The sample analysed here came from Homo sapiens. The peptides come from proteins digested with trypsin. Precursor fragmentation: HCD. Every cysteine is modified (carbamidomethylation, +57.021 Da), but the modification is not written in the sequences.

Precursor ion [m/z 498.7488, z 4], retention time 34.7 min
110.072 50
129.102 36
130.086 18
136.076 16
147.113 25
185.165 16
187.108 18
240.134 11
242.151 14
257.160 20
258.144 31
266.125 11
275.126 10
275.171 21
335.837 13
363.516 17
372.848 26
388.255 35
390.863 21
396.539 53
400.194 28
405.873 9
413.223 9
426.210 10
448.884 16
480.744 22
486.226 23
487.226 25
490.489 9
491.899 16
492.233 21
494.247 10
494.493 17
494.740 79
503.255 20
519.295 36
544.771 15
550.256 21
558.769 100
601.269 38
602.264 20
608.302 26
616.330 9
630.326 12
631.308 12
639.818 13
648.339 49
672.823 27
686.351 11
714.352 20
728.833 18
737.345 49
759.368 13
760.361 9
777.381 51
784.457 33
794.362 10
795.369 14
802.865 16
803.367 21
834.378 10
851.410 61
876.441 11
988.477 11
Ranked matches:
1. RENSNLHHQVEEMLQK (99%)
Chemical formula: C82H134N28O28S
Theoretical neutral mass: 1990.9643 Da
Mass error: +0.9 ppm
Bond coverage: 13 of 15
Species: Homo sapiens
Order taken from the database: R1-N3
Peak identities: 558.769 (b9++) | 494.740 (b8++) | 851.410 (b7) | 777.381 (y6) | 110.072 (H immonium) | 737.345 (b12++) | 648.339 (y5) | 601.269 (b5) | 129.102 (y1-H2O) | 519.295 (y4) | 388.255 (y3) | 258.144 (y2-NH3) | 400.194 (b3) | 672.823 (b11++) | 372.848 (b9+++) | 608.302 (b10++) | 487.226 (b4) | 147.113 (y1) | 486.226 (b8-NH3++) | 803.367 (b13++ M+1) | 492.233 (b12+++ M+1) | 275.171 (y2) | 550.256 (b9-NH3++) | 714.352 (b6) | 257.160 (y2-H2O) | 728.833 (b12-NH3++) | 130.086 (y1-NH3) | 494.493 (precursor-NH3++++) | 448.884 (b11+++) | 491.899 (b12+++) | 802.865 (b13++) | 242.151 (int(LQ)) | 639.818 (y10++) | 759.368 (y6-H2O) | 630.326 (y5-H2O) | 631.308 (y5-NH3) | 988.477 (b8) | 266.125 (int(HQ)) | 876.441 (y7) | 426.210 (b7++) | 275.126 (int(HH)) | 494.247 (precursor-H2O++++) | 834.378 (b7-NH3) | 760.361 (y6-NH3) | 405.873 (b10+++)